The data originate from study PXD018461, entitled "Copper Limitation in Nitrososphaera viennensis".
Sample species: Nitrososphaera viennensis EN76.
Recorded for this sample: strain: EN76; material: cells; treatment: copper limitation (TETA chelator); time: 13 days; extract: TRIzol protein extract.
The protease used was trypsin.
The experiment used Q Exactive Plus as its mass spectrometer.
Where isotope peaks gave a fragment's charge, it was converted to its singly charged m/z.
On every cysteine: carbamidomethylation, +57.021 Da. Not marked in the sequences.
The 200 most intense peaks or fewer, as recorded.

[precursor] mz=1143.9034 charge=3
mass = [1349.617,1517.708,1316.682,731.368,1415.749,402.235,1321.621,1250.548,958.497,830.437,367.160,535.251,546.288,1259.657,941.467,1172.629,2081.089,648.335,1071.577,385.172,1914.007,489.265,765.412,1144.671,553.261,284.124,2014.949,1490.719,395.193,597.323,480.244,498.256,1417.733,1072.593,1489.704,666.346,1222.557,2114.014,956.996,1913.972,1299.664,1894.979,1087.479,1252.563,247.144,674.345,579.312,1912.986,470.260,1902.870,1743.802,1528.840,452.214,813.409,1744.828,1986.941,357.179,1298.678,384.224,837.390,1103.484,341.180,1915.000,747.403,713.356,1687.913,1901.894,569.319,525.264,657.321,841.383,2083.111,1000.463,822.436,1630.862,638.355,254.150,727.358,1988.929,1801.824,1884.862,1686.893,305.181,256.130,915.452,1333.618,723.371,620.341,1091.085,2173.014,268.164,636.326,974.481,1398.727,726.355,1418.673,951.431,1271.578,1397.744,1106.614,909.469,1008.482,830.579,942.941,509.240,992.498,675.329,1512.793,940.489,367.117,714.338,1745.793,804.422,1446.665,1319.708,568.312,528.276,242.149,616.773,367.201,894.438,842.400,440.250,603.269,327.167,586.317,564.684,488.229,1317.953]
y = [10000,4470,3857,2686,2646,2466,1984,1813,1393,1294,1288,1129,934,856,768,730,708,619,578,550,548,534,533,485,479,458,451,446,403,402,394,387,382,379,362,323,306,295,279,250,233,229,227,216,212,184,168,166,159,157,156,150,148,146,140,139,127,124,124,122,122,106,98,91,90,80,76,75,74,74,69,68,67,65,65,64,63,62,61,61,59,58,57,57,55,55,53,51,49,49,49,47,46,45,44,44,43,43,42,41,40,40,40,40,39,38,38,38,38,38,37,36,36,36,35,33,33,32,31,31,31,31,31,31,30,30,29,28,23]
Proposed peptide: VFFDDGRYSYVPAPEGTIVGSTIQVGQGSPASK [0.99]
Molecular formula: C154H233N39O50 | Calculated mass: 3428.6888 Da | Mass error: -0.1 ppm | Explained intensity: 82% | Backbone bonds with an ion: 23 of 32 | Source protein: Large ribosomal subunit protein uL2 (rpl2p, A0A060HNR3) | Taxon: Nitrososphaera viennensis | Residues the ladder does not order: V1-F2, F3-D4, D5-R7, Y8-S9, P14-E15, G16-T17, A31-K33
Peak labels: 1349.617: b11, 1517.708: b13, 1316.682: y14, 731.368: y8, 1415.749: y15, 402.235: y4, 1321.621: a11, 1250.548: b10, 958.497: y10, 830.437: y9, 546.288: y6, 1259.657: y13, 941.467: y10-NH3, 1172.629: y12, 2081.089: y22, 1071.577: y11, 385.172: internal-PEGT, 489.265: y5, 553.261: internal-PAPEGT, 284.124: internal-PEG, 2014.949: b18, 1490.719: a13+i, 395.193: internal-PAPE, 597.323: internal-PEGTIV, 498.256: internal-PEGTI, 1489.704: a13, 1222.557: a10, 2114.014: b19, 956.996: y20²⁺, 1299.664: y14-NH3, 1894.979: y20-H2O, 1087.479: b9, 247.144: b2, 674.345: y7, 1912.986: y20, 1743.802: b15, 1528.840: y16, 452.214: internal-PAPEG, 813.409: y9-NH3, 357.179: y8-H2O²⁺, 1298.678: y14-H2O, 384.224: y4-H2O, 837.390: b7, 713.356: y8-H2O, 657.321: y7-NH3, 1884.862: b17-NH3, 1686.893: y18, 305.181: y3, 256.130: internal-SPA, 268.164: internal-VPA, 1398.727: y15-NH3, 1418.673: a12, 951.431: b17²⁺, 1397.744: y15-H2O, 509.240: b4, 940.489: y10-H2O, 714.338: y8-NH3, 1446.665: b12, 528.276: y6-H2O, 242.149: internal-IQ, 616.773: b10-H2O²⁺